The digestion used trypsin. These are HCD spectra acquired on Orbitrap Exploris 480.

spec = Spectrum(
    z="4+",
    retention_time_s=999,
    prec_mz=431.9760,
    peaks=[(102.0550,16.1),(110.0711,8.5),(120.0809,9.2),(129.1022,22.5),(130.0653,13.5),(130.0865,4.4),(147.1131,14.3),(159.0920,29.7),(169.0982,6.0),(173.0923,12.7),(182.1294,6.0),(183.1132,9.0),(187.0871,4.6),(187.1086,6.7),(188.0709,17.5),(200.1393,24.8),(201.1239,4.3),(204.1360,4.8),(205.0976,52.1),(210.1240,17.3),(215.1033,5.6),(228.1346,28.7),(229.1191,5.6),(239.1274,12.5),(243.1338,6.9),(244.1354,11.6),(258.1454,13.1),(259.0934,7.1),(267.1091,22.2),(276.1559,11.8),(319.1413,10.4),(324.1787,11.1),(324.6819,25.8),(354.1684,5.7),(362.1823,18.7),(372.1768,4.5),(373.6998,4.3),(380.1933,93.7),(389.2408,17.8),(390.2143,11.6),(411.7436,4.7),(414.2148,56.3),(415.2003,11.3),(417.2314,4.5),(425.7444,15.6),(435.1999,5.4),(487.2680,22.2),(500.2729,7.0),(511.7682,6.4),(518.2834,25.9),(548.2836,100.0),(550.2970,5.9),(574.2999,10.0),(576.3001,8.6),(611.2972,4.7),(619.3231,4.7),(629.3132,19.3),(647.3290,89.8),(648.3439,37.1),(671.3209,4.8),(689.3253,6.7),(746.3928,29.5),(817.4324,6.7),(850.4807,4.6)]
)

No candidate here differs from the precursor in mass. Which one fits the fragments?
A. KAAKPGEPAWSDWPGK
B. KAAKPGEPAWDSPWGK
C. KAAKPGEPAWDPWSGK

KAAKPGEPAWDSPWGK, labeled B. Matched fragment ions of the b and y series: 9 for A, 12 for B and 10 for C.

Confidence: 0.99
What each peak is: 159.09 is imm(W), 228.13 is b7^3+, 200.14 is b2, 129.10 is y1-H2O, 487.27 is y4, 102.06 is imm(E), 425.74 is b9^2+, 147.11 is y1, 390.21 is y3, 244.14 is y4^2+, 574.30 is y5, 183.11 is b2-NH3, 576.30 is b11^2+, 689.33 is y6, 187.11 is y2-NH3, 182.13 is b2-H2O, 671.32 is y6-H2O, 204.14 is y2, 611.30 is b12-NH3^2+, 850.48 is b9, 417.23 is b9-NH3^2+, 130.09 is y1-NH3